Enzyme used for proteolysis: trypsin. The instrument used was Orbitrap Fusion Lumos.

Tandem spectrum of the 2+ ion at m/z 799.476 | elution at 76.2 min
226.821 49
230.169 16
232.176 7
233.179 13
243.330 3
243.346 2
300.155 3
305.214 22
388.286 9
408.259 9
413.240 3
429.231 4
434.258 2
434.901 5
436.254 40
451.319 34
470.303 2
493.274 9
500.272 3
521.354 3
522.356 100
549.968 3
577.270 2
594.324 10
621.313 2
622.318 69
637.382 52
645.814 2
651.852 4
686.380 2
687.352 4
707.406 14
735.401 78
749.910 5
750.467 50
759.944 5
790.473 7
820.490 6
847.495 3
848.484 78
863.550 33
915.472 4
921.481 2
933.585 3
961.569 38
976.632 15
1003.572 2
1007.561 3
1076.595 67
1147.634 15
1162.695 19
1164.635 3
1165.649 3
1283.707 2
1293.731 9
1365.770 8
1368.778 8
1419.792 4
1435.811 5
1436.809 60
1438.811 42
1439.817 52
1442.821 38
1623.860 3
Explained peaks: 451.319 y1, 522.356 y2, 637.382 y3, 750.467 y4, 863.550 y5, 976.632 y6, 1162.695 y8, 436.254 b1, 493.274 b2, 622.318 b3, 735.401 b4, 848.484 b5, 961.569 b6, 1076.595 b7, 1147.634 b8, 408.259 a1, 594.324 a3, 707.406 a4, 820.490 a5, 790.473 p-H2O²⁺, 300.155 internal-GEI, 413.240 internal-GEII, 305.214 intact tag
Top candidate: [TMTpro]-MGEIIIDAK[TMTpro] (99%)
Mods: a TMTpro tag on the N-terminus and a TMTpro tag on K9
Chemical formula: C59[13C]14H126N12[15N]4O20S
Theoretical neutral mass: 1596.9406 Da
Share of listed intensity explained: 66%
Measured neutral mass: 1596.937 Da